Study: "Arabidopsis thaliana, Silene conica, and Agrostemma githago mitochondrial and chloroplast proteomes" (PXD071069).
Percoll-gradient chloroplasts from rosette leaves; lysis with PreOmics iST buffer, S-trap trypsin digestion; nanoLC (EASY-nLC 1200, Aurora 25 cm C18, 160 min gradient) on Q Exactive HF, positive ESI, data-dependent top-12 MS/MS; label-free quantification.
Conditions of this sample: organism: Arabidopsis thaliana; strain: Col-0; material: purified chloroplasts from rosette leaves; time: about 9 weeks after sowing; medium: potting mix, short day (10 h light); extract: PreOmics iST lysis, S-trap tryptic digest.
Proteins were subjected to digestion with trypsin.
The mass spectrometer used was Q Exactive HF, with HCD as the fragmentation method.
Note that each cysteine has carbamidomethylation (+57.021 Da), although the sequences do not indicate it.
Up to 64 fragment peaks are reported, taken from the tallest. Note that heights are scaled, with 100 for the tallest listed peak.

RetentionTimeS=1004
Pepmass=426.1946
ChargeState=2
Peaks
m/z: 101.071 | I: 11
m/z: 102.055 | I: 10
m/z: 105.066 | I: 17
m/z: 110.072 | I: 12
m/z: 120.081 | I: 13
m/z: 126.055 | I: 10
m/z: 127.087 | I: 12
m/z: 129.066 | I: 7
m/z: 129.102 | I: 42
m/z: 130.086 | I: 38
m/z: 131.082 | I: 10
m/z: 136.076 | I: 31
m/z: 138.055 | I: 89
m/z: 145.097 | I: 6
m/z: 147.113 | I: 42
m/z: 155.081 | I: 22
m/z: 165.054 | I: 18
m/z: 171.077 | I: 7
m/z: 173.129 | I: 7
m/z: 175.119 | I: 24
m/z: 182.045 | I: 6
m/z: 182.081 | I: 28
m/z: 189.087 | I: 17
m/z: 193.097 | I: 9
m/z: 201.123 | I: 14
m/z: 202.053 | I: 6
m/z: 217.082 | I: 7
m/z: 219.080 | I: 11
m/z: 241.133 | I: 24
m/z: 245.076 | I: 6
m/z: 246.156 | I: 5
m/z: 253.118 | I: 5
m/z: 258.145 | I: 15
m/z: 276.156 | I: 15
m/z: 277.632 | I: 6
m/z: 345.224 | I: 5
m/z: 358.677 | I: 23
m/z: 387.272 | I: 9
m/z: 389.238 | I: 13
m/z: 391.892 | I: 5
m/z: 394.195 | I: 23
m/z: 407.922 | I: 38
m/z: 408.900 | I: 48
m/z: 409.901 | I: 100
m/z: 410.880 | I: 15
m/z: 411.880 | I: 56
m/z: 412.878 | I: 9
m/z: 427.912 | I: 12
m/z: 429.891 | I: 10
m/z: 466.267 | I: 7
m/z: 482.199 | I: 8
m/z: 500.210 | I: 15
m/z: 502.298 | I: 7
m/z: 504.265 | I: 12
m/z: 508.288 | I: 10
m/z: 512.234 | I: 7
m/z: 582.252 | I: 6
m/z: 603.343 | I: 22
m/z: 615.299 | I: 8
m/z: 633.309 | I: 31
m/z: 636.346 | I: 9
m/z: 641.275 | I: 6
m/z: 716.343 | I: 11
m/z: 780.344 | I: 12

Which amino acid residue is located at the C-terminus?
Lysine [K].

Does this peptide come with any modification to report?
Yes, the peptide has oxidation on M2.

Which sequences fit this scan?
AM[Oxidation]EDLEK
Match confidence: 99%

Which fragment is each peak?
immonium E 102.06, y1-H2O 129.10, y1-NH3 130.09, y1 147.11, b2-CH4SO 155.08, b2 219.08, y2-H2O 258.15, y2 276.16, y3 389.24, precursor-CH4SO++ 394.20, y4 504.27, b5-CH4SO 512.23, y5-H2O 615.30, y5 633.31, b6-CH4SO 641.28, y6-CH4SO 716.34, y6 780.34

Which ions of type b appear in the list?
b2.

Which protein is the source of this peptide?
Glucose-6-phosphate isomerase 1, chloroplastic (PGI1, Q8H103, Arabidopsis thaliana), residues 117 to 123 (not unique: other genes encoding it, 4).

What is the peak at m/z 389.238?
That's y3 at m/z 389.238, in other words the last 3 residues (LEK), charge 1+.